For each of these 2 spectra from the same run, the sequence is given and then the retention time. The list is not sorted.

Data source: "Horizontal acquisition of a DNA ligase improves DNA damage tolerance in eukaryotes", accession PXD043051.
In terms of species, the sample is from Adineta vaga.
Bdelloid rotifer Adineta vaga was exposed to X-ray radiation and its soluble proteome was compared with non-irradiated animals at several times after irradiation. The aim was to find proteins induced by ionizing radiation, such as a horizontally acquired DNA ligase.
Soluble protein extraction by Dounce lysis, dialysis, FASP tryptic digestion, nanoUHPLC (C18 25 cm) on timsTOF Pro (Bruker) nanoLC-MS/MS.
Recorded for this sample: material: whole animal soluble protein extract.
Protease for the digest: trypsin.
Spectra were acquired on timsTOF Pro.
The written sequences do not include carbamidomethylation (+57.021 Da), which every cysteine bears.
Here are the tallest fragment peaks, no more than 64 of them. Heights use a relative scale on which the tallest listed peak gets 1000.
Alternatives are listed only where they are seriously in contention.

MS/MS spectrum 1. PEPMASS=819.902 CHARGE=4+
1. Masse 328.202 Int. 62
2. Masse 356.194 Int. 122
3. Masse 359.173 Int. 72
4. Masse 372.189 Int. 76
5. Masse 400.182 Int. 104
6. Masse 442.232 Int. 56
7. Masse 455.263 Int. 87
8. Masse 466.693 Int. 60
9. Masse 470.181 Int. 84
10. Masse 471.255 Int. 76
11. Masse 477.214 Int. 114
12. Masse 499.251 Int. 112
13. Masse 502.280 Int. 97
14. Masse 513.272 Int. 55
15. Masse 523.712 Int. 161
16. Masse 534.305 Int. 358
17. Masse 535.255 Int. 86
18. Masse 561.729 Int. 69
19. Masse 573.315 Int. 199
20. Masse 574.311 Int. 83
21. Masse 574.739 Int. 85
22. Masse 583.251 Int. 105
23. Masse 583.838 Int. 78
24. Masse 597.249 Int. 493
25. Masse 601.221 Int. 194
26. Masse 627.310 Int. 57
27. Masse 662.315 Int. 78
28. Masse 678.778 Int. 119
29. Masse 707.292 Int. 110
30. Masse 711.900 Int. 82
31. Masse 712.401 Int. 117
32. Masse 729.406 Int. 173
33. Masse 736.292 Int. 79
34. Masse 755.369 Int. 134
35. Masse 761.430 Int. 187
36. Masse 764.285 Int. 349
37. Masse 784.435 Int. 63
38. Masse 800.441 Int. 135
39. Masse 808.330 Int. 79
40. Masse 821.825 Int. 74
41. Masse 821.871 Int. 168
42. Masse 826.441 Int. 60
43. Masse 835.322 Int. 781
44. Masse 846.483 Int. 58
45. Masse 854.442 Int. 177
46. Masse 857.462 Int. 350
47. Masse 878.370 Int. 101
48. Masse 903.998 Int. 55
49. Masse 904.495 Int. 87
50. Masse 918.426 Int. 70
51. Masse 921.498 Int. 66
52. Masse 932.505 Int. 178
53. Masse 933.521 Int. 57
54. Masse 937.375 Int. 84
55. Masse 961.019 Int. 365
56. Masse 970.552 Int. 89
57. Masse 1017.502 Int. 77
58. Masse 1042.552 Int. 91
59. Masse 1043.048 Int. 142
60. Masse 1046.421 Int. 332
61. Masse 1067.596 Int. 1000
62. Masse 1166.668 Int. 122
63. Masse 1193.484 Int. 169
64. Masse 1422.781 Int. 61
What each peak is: y11+ (1067.596), b8+ (835.322), b11++ (597.249), y21++ (961.019), y11++ (534.305), y9+ (857.462), b7+ (764.285), b10+ (1046.421), y5+ (573.315), b6+ (601.221), y16++ (761.430), y20++ (932.505), y7+ (729.406), b11+ (1193.484), b10++ (523.712), y22++ iso1 (1043.048), y8+ (800.441), internal-VGAQ (356.194), y12+ (1166.668), b12++ (678.778), y15++ iso1 (712.401), b13++ (707.292), b17++ (878.370), y4+ (502.280), y22++ (1042.552), y10+ (970.552), y19++ iso1 (904.495), b5+ (470.181), y15++ (711.900), a7+ (736.292), y12++ (583.838), b16++ (821.825), internal-PNF (359.173), y15+ (1422.781), b9++ (466.693), y18++ (846.483), y19++ (903.998)
Possible peptides: {"GGSMHMYAPNFYGGN[Deamidated]GIVGAQVPLGAGVAFAHK": 0.95}
Retention time: 78.2 min

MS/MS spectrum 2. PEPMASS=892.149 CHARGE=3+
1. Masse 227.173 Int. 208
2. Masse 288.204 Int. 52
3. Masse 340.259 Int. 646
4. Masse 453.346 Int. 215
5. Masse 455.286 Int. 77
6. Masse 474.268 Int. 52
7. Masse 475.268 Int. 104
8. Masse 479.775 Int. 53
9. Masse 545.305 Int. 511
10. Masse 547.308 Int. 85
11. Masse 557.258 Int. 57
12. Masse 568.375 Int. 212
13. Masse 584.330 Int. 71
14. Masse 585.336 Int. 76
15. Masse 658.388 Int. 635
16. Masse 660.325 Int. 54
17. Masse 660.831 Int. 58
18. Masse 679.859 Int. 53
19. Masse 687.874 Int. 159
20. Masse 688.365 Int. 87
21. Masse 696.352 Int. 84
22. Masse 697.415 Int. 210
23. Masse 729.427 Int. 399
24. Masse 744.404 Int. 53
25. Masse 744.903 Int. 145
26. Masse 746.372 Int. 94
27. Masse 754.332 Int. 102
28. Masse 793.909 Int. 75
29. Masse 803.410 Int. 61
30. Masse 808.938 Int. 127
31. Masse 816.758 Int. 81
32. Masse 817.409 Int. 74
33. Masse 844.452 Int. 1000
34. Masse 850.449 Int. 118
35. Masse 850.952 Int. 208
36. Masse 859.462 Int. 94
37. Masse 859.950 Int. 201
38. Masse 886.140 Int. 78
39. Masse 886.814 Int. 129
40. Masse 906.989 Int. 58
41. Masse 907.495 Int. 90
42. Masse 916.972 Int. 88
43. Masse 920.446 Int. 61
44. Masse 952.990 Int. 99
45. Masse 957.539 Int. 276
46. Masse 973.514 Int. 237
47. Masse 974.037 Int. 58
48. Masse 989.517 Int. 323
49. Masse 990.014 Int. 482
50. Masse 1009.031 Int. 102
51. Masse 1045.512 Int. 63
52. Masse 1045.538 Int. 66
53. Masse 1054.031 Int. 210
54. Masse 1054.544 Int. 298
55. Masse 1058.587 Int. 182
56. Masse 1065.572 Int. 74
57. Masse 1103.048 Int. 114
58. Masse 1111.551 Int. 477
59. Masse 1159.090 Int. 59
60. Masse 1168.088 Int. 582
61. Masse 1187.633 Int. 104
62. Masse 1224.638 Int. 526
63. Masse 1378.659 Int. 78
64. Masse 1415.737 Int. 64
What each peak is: y8+ (844.452), b3+ (340.259), y6+ (658.388), y21++ (1168.088), y22++ (1224.638), y5+ (545.305), y18++ iso1 (990.014), y20++ (1111.551), y7+ (729.427), y18++ (989.517), y9+ (957.539), b17++ (973.514), b4+ (453.346), b5+ (568.375), b6+ (697.415), y19++ (1054.031), b2+ (227.173), b15-NH3++ (850.952), y10+ (1058.587), b12++ (687.874), b14++ (808.938), b15-H2O++ (850.449), y20-NH3++ (1103.048), y11+ (1187.633), b18++ (1009.031), b15++ (859.462), b16-NH3++ (907.495), y22+++ (816.758), precursor-H2O+++ (886.140), internal-LLLD (455.286), b19++ (1065.572), y13+ (1415.737), y19-NH3++ (1045.512), y21-H2O++ (1159.090), b16-H2O++ (906.989), b13++ (744.404), y4+ (474.268), y2+ (288.204)
Possible peptides: {"LLLLDEPTNHLDIETIDALADAIR": 0.99}
Retention time: 96.2 min